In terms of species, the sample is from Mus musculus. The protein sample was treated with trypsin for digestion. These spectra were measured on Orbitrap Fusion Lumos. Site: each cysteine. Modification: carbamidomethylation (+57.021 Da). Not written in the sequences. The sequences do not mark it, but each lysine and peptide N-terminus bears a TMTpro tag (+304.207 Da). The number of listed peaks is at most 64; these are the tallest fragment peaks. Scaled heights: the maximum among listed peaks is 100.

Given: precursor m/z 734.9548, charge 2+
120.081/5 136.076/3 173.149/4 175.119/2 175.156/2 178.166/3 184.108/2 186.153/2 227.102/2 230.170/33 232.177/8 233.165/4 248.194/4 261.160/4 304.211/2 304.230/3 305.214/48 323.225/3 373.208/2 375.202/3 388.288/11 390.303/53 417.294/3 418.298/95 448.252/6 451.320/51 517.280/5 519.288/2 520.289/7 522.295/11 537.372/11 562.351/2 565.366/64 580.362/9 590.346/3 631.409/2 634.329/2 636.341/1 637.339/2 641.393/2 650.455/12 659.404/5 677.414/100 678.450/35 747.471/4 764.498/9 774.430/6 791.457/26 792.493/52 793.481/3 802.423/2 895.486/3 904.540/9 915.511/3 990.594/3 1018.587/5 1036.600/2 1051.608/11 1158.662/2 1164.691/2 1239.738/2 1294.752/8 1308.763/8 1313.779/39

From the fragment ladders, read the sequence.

The 2+ precursor at m/z 734.9548 corresponds to a neutral mass of 1467.895 Da.

y-ion series, C-terminus onward, starting at 19.018 (water plus a proton):
y1 451.320: +432.302 = K(+304.21)
y2 580.362: +129.042 = E
y3 677.414: +97.052 = P
y4 791.457: +114.043 = N
y5 904.540: +113.083 = L/I
y6 1051.608: +147.068 = F
MH+ exceeds the last y ion by 417.29, corresponding to L/I with the terminal +304.21

b series | from N-terminus | start H+ (1.007):
b1 418.298: +417.291 = L/I with the terminal +304.21
b2 565.366: +147.068 = F
b3 678.450: +113.084 = L/I
b4 792.493: +114.043 = N
b6 1018.587: +226.094 = a mass that would fit E + P
Remaining mass between the last b ion and MH+ - H2O: 432.30 = K(+304.21)

Matched peptide: IFLNPEK. Calculated mass: 1467.895 Da. The mass differences alone cannot distinguish L from I.

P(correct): 99%
Peak labels: 451.32 y1, 580.36 y2, 677.41 y3, 791.46 y4, 904.54 y5, 1051.61 y6, 418.30 b1, 565.37 b2, 678.45 b3, 792.49 b4, 1018.59 b6, 562.35 y2-H2O, 659.40 y3-H2O, 774.43 y4-NH3, 390.30 a1, 537.37 a2, 650.46 a3, 764.50 a4, 990.59 a6, 227.10 int. PE, 233.17 int. FL-CO, 261.16 int. FL, 375.20 int. FLN, 120.08 immonium F, 305.21 whole tag